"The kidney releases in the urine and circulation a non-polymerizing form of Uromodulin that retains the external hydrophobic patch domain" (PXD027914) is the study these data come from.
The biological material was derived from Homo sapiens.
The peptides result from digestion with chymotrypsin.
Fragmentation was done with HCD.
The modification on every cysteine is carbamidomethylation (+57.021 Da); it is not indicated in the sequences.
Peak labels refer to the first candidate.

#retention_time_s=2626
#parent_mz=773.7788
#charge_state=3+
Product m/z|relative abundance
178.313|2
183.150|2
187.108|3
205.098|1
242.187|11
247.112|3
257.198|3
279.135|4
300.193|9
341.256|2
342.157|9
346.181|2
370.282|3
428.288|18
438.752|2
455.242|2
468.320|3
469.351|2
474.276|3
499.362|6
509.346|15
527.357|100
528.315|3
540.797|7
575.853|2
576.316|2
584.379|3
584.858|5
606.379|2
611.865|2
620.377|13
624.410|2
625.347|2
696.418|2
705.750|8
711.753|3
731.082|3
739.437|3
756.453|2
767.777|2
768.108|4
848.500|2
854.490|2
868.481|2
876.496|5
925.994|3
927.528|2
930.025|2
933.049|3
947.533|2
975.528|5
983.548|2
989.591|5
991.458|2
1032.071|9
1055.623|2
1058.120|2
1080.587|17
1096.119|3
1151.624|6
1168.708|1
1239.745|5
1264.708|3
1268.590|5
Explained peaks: 205.098 is y1 | 342.157 is y2 | 455.242 is y3 | 625.347 is y5 | 854.490 is y7 | 1080.587 is y9 | 540.797 is y9++ | 1151.624 is y10 | 576.316 is y10++ | 1264.708 is y11 | 868.481 is y15++ | 925.994 is y16++ | 975.528 is y17++ | 1032.071 is y18++ | 1096.119 is y19++ | 731.082 is y19+++ | 257.198 is b2 | 370.282 is b3 | 469.351 is b4 | 584.379 is b5 | 927.528 is b8 | 1055.623 is b9 | 528.315 is b9++ | 1168.708 is b10 | 584.858 is b10++ | 1239.745 is b11 | 620.377 is b11++ | 933.049 is b17++ | 989.591 is b18++ | 1058.120 is b19++ | 575.853 is b10-H2O++ | 611.865 is b11-NH3++ | 767.777 is prec-H2O+++ | 768.108 is prec-NH3+++ | 341.256 is internal KIV
Suggested sequence: KKIVDQNTKLAPETKAVIHW (firm, 99%)
Chemical formula: C106H175N29O29 | Precursor mass error: +1.5 ppm | Explained intensity: 39% | Bonds covered: 14 of 19 | Neutral mass: 2318.315 Da | Cleavage: one end was not made by the enzyme